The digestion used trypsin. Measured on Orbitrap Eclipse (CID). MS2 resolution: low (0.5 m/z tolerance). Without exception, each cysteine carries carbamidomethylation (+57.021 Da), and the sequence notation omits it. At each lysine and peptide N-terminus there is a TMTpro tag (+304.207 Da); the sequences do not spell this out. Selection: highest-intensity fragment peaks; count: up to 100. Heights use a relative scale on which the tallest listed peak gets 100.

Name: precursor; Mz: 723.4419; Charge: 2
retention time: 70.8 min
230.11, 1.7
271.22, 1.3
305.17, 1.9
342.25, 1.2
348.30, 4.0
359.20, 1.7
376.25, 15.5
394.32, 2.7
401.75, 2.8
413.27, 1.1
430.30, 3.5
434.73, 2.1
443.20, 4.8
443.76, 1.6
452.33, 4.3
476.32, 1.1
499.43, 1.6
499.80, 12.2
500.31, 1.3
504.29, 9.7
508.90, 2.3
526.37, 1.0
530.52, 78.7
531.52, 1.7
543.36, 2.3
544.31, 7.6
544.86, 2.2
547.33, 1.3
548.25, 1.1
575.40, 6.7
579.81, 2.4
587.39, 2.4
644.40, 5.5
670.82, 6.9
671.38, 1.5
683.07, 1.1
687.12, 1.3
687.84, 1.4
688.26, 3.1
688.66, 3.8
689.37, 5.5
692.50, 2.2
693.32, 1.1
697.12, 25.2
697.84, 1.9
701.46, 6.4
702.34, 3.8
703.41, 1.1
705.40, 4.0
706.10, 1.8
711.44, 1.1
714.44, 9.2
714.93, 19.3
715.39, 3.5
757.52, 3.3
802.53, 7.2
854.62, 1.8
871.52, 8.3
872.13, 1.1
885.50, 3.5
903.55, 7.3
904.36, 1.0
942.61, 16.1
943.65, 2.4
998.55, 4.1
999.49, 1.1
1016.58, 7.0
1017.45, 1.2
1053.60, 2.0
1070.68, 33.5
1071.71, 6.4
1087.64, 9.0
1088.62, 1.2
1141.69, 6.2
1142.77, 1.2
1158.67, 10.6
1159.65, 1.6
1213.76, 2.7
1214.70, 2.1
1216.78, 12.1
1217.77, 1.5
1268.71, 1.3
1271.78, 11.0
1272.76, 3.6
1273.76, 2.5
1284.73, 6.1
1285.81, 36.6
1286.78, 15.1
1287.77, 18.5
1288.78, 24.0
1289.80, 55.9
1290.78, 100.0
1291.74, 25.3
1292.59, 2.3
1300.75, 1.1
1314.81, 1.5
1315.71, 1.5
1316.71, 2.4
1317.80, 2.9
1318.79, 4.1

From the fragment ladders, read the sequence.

The 2+ precursor ion, m/z 723.4419, has neutral mass 1444.869 Da.

With water plus a proton (19.018) as the starting point, the y ladder from the C-terminus reads:
y? 430.30: +411.28 = an unassigned stretch
y? 543.36: +113.06 = L/I
y? 644.40: +101.04 = T
y? 757.52: +113.12 = L/I
y? 871.52: +114.00 = N
y? 942.61: +71.09 = A
y? 1070.68: +128.07 = Q
Delta (MH+ - last y): 375.20 = A with the terminal +304.21

b ions read from the N-terminal end; the starting point is a proton (1.007):
b1 376.25: +375.24 = A with the terminal +304.21
b2 504.29: +128.04 = Q
b3 575.40: +71.11 = A
b4 689.37: +113.97 = N
b5 802.53: +113.16 = L/I
b6 903.55: +101.02 = T
b7 1016.58: +113.03 = L/I
b8 1087.64: +71.06 = A
b9 1158.67: +71.03 = A
b10 1271.78: +113.11 = L/I
Subtract the last b ion from the whole peptide (MH+, less water): 156.09 = R

It matches AQANLTIAALR, which is 1444.869 Da by calculation. These steps cannot tell L from I.

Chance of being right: 0.99
Explained peaks:
- a1+, 348.30
- b1+, 376.25
- y4+, 430.30
- b2+, 504.29
- y5+, 543.36
- b3+, 575.40
- y6+, 644.40
- b4+, 689.37
- parent-H2O++, 714.44
- y7+, 757.52
- b5+, 802.53
- y8+, 871.52
- b6-H2O+, 885.50
- b6+, 903.55
- b6+ M+1, 904.36
- y9+, 942.61
- y9+ M+1, 943.65
- b7-H2O+, 998.55
- b7+, 1016.58
- b7+ M+1, 1017.45
- y10+, 1070.68
- y10+ M+1, 1071.71
- b8+, 1087.64
- b8+ M+1, 1088.62
- b9-NH3+, 1141.69
- b9-NH3+ M+1, 1142.77
- b9+, 1158.67
- b9+ M+1, 1159.65
- b10+, 1271.78
- b10+ M+1, 1272.76